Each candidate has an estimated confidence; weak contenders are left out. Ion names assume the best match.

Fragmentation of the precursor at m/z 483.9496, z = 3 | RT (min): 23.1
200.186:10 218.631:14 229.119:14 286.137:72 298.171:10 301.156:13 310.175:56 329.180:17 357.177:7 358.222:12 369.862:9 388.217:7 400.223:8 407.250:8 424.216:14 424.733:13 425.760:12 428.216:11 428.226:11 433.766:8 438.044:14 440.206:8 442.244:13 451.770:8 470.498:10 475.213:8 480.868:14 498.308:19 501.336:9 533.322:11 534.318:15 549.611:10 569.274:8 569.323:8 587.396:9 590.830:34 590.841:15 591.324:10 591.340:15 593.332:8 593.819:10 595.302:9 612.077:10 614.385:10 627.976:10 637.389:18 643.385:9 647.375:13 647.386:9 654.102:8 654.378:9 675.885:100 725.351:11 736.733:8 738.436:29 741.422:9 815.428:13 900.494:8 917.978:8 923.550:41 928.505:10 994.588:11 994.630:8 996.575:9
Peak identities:
- 310.175: y2 +YK
- 637.389: y5 +TIL
- 738.436: y6 +T
- 433.766: y7(2+) +K
- 923.550: y8 +G
- 994.588: y9 +A
- 533.322: y10(2+) +A
- 590.830: y11(2+) +D
- 647.375: y12(2+) +L
- 675.885: y13(2+) +G
- 286.137: GLD internal
- 357.177: GLDA internal
- 388.217: GKTT internal
Best candidate: VGLDAAGKTTILYK
ID confidence: very strong
Modifications: none; Chemical formula: C66H112N16O20; Share of listed intensity explained: 43%; Residues the ladder does not order: T10-L12, Y13-K14

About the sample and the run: Taxonomy: Mus musculus. Sample conditions: material: hippocampus; extract: endogenous peptide extract. Protease: none. For these measurements the instrument was timsTOF HT.